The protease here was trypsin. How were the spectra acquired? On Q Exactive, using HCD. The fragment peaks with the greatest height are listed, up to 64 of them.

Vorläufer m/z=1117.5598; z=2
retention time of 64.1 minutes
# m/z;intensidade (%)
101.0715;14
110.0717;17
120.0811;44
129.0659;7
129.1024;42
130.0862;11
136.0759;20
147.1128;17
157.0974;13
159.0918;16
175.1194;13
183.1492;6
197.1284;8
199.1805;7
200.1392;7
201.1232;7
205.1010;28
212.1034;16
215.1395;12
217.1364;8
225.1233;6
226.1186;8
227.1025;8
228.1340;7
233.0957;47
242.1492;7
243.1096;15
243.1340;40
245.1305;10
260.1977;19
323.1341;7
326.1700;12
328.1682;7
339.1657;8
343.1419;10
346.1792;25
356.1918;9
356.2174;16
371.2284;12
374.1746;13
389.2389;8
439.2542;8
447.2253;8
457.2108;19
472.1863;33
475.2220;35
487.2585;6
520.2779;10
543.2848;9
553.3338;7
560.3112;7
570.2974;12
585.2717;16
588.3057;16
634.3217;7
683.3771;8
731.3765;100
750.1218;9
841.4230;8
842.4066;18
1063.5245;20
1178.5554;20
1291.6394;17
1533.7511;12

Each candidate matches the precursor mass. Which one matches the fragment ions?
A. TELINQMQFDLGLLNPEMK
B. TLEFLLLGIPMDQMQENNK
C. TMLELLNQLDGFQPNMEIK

TMLELLNQLDGFQPNMEIK, candidate C. b and y ions matched: 2 for A, 2 for B and 13 for C.

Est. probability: 99%
Interpreted peaks: y1 +K (147.1128) | y2 +I (260.1977) | y3 +E (389.2389) | y4 +M (520.2779) | y5 +N (634.3217) | y6 +P (731.3765) | y9 +GFQ (1063.5245) | y10 +D (1178.5554) | y11 +L (1291.6394) | b2 +TM (233.0957) | b3 +L (346.1792) | b4 +E (475.2220) | b5 +L (588.3057) | y1-H2O (129.1024) | y1-NH3 (130.0862) | y3-H2O (371.2284) | y7-H2O (841.4230) | y7-NH3 (842.4066) | b3-H2O (328.1682) | b4-H2O (457.2108) | b5-H2O (570.2974) | b6-H2O (683.3771) | a2 (205.1010) | a4 (447.2253) | a5 (560.3112) | internal LN-CO (200.1392) | internal PN (212.1034) | internal LE-CO (215.1395) | internal ML-CO (217.1364) | internal LE-H2O (225.1233) | internal QP (226.1186) | internal LN (228.1340) | internal QL (242.1492) | internal NQ (243.1096) | internal LE (243.1340) | internal ML (245.1305) | internal PNM (343.1419) | internal LNQ (356.1918) | internal LEL (356.2174) | internal MLE (374.1746) | internal PNME (472.1863) | internal MLEL (487.2585) | internal PNMEI (585.2717) | imm Q (101.0715) | imm F (120.0811)